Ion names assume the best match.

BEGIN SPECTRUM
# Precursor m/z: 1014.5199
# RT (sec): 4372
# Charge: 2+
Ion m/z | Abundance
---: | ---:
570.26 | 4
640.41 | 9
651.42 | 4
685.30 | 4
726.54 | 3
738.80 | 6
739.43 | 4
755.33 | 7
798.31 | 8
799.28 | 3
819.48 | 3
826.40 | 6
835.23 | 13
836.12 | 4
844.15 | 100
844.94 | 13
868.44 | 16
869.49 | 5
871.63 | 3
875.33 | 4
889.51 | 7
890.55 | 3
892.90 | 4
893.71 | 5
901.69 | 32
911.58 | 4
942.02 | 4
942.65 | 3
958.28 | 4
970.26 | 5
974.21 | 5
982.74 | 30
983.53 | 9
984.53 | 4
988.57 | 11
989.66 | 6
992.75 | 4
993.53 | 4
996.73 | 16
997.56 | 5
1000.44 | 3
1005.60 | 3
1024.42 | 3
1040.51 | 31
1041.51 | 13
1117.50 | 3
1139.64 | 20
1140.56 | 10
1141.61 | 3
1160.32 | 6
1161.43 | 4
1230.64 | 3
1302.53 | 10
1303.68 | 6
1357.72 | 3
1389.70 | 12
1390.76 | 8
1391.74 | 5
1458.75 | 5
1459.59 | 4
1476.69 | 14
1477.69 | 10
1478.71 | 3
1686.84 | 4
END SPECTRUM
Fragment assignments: y5 640.41, y6 +D 755.33, y7 +L 868.44, y8 +D 983.53, y9 +G 1040.51, y10 +V 1139.64, y11 +Y 1302.53, y12 +S 1389.70, y13 +S 1476.69, y15 +PI 1686.84, y15++ 844.15, y16++ +D 901.69, b7 726.54, b8 +Y 889.51, b9 +V 988.57, y13-H2O 1458.75, y15-H2O++ 835.23, b8-H2O 871.63, parent-H2O++ 1005.60, y7 13C 869.49, b8 13C 890.55, y8 13C 984.53, b9 13C 989.66, y9 13C 1041.51, y10 13C 1140.56, y11 13C 1303.68, y12 13C 1390.76, y13-H2O 13C 1459.59, y13 13C 1477.69
Matches:
  ILDPISSYVGDLDNHELK 99%
Elemental formula: C90H142N22O31 | Calculated monoisotopic mass: 2027.0211 Da | Matched intensity: 67% | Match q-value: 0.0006 | Observed mass: 2027.025 Da | Order taken from the database: P4-I5, N14-K18

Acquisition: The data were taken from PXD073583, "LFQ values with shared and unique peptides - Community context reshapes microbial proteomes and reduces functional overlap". The sample: medium: YCFA medium. Enzymatic digestion was performed using trypsin. Fragmentation was done with CID. MS2 resolution: low (0.5 m/z tolerance).